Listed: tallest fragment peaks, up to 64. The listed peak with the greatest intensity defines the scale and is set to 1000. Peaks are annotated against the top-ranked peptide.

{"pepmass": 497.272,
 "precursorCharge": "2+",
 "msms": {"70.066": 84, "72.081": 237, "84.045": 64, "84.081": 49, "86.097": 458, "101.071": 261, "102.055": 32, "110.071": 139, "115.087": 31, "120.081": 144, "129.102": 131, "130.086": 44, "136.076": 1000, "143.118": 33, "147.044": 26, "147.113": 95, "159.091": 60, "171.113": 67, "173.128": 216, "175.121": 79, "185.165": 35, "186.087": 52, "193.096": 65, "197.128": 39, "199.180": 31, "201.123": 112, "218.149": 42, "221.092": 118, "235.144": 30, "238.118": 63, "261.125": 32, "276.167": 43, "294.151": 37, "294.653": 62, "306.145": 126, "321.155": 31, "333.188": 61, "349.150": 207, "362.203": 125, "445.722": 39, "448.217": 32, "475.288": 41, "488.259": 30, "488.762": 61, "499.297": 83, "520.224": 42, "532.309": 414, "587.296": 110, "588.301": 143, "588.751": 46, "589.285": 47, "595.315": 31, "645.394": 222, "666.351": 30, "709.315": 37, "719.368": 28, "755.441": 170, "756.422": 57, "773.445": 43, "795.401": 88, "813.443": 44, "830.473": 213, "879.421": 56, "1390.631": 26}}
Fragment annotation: {"y1": 147.113, "y2": 218.149, "y4": 362.203, "y5": 475.288, "y6": 532.309, "y7": 645.394, "y8": 773.445, "y9": 830.473, "b2": 221.092, "b3": 349.150, "y1-H2O": 129.102, "y1-NH3": 130.086, "y2-NH3": 201.123, "y8-H2O": 755.441, "y8-NH3": 756.422, "y9-NH3": 813.443, "a2": 193.096, "a3": 321.155, "precursor-NH3²⁺": 488.762, "internal-LG-CO": 143.118, "internal-LG": 171.113, "internal-GQ": 186.087, "imm Q-NH3": 84.045, "imm K-NH3": 84.081, "imm L/I": 86.097, "imm Q": 101.071, "imm Y": 136.076}
Rank 1: YGQLGLGSAK
Assignment confidence: 99%
Close rivals: none found
Modifications: none
Elemental formula: C44H72N12O14
Monoisotopic mass: 992.5291 Da
Intensity explained: 63%
Observed mass: 992.529 Da

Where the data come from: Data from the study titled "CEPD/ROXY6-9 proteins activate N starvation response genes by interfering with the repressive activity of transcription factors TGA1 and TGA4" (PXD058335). Derived from Arabidopsis thaliana. Sample conditions: strain: Col-0; material: root; treatment: biotin 150 µM, 1 h; extract: streptavidin pull-down of biotinylated proteins. The proteins had been digested by trypsin. Instrument = Q Exactive HF. Fragment peaks have been charge-reduced to 1+ wherever their charge could be determined.